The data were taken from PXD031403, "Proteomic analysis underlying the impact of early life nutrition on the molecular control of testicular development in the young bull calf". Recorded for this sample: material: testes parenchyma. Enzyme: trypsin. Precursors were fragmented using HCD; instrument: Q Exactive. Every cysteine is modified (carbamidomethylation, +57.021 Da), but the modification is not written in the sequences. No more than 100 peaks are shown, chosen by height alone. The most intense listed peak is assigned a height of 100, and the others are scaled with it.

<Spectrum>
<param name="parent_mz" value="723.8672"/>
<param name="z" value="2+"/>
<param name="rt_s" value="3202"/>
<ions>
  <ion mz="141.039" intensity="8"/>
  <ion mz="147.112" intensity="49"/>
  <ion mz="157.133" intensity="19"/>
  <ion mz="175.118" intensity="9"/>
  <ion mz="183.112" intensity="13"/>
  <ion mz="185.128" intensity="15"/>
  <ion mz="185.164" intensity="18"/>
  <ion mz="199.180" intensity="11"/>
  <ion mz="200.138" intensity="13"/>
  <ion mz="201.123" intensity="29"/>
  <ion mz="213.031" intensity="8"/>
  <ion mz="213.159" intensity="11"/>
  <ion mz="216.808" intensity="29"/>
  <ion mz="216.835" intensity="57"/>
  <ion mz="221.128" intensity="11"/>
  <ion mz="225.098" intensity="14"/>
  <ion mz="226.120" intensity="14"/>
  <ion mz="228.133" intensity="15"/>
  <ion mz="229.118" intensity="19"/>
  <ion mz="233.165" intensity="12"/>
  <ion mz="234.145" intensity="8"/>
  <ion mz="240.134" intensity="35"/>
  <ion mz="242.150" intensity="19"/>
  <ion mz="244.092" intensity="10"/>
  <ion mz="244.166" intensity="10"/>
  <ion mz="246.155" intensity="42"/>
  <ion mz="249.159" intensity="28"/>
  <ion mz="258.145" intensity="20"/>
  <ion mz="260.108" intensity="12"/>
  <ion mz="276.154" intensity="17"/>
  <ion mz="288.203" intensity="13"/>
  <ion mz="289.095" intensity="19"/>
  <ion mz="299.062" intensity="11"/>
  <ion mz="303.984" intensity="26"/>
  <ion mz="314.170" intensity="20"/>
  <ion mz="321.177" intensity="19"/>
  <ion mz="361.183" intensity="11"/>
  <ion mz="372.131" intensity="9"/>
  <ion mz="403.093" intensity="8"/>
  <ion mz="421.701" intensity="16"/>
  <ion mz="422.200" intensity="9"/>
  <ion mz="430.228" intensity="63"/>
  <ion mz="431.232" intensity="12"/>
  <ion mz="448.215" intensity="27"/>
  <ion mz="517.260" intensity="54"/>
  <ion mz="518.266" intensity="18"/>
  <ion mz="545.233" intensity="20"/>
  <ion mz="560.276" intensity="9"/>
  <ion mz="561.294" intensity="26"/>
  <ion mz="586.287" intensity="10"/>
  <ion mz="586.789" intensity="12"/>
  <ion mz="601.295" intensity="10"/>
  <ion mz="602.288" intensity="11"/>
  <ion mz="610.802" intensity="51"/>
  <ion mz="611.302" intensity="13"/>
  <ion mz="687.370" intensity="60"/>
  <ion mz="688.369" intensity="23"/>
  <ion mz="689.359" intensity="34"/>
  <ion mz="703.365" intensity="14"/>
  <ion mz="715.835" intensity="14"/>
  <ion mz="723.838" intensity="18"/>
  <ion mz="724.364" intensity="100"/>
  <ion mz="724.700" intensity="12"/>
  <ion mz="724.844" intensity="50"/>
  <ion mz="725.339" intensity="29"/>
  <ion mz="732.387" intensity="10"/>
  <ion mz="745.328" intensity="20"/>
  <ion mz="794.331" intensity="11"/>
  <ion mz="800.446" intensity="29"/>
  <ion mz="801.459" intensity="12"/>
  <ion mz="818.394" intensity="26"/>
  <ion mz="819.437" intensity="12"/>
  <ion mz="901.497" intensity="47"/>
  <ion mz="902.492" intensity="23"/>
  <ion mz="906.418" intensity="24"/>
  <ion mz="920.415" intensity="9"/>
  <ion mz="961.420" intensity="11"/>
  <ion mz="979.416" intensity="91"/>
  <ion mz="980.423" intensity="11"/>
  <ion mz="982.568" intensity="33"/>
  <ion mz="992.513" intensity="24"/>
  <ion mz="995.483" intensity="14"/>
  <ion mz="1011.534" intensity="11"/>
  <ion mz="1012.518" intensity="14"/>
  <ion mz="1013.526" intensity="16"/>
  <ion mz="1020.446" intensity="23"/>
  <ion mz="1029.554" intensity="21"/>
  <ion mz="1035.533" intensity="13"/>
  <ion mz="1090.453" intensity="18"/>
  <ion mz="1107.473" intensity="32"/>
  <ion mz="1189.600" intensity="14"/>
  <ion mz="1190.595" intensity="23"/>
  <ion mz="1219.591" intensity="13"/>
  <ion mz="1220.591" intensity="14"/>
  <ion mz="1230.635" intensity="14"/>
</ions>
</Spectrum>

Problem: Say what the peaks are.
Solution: 430.23 -> y4, 687.37 -> y7, 517.26 -> y5, 147.11 -> y1, 901.50 -> y9, 240.13 -> b3-H2O, 800.45 -> y8, 688.37 -> y7 13C, 1029.55 -> y10, 258.15 -> b3, 518.27 -> y5 13C, 276.15 -> y2, 1013.53 -> y10-NH3 13C, 1189.60 -> y11, 1012.52 -> y10-NH3, 586.79 -> y11-NH3²⁺, 431.23 -> y4 13C, 1011.53 -> y10-H2O, 586.29 -> y11-H2O²⁺

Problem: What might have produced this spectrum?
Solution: ASVCQTLGISPGEK [0.99]

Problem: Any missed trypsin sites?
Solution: Zero.

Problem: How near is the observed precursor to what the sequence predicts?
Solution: The error is +1.0 ppm, given a calculated m/z of 723.8665.

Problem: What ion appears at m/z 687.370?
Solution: The signal at m/z 687.370 is annotated y7: the last 7 residues (GISPGEK), charge 1+.

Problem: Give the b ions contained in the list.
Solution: b3.